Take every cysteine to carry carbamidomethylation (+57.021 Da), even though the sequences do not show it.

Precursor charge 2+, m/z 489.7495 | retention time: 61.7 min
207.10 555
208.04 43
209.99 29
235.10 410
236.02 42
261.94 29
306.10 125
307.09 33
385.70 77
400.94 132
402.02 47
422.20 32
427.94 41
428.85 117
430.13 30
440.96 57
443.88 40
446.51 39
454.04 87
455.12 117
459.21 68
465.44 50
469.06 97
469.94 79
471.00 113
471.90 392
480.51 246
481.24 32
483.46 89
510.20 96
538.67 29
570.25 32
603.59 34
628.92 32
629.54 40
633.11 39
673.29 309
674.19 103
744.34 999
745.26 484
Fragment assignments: 510.20 y4, 673.29 y5 +Y, 744.34 y6 +A, 235.10 b2 +SF, 306.10 b3 +A, 469.06 b4 +Y, 207.10 a2, 480.51 p-H2O²⁺, 674.19 y5+i, 745.26 y6+i
Best match: SFAYYSLK
Conf.: 95%
Next best: -
Modified residues: none
Chemical formula: C48H67N9O13
Bonds covered: 3 of 7

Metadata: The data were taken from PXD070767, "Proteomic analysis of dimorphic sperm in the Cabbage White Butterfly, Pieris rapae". The material is from Pieris rapae rapae. Conditions of this sample: health: wild-caught adult male. The sample was digested using trypsin. Instrument: Orbitrap Fusion Lumos, CID. MS2 resolution: low (0.5 m/z tolerance).